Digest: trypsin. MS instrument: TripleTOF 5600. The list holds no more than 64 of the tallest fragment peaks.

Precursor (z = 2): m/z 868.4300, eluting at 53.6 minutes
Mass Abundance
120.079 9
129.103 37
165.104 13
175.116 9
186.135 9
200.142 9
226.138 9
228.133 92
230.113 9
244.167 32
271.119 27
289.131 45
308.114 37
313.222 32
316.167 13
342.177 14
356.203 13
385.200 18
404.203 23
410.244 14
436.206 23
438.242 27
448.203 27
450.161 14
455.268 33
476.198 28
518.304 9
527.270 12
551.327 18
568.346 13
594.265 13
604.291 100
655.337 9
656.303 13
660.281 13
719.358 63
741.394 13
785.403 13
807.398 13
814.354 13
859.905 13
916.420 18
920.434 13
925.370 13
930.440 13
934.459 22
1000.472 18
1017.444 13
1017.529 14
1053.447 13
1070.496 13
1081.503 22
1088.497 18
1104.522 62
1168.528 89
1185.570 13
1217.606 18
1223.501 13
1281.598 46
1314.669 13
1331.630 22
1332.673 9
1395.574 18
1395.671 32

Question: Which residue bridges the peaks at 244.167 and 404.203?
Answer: Between the peaks lies a gap of 160.036, matching cysteine (C) with carbamidomethylation, for which the residue mass is 160.031.

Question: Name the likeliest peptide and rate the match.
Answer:
1. AGVINLSM[Oxidation]NTPAFC[Carbamidomethyl]KP [secure]

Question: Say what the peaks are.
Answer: 120.079 -> imm(F), 200.142 -> a3, 228.133 -> b3, 244.167 -> y2, 316.167 -> int. PAF, 404.203 -> y3, 436.206 -> int. FC[Carbamidomethyl]K, 438.242 -> b5-NH3, 455.268 -> b5, 476.198 -> int. PAFC[Carbamidomethyl], 551.327 -> b6-NH3, 568.346 -> b6, 604.291 -> int. PAFC[Carbamidomethyl]K, 719.358 -> y6, 785.403 -> b8-NH3, 859.905 -> p-NH3(2+), 916.420 -> y8-H2O, 934.459 -> y8, 1000.472 -> b10-NH3, 1017.529 -> b10, 1081.503 -> y9, 1104.522 -> y10-CH4SO, 1168.528 -> y10, 1185.570 -> b12, 1217.606 -> y11-CH4SO, 1281.598 -> y11, 1314.669 -> b13-H2O, 1332.673 -> b13, 1395.671 -> y12

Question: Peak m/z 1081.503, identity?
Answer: The peak at m/z 1081.503 belongs to y9, i.e. the last 9 residues (MNTPAFCKP), charge 1+.

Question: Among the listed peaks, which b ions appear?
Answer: b3, b5, b6, b10, b12 and b13.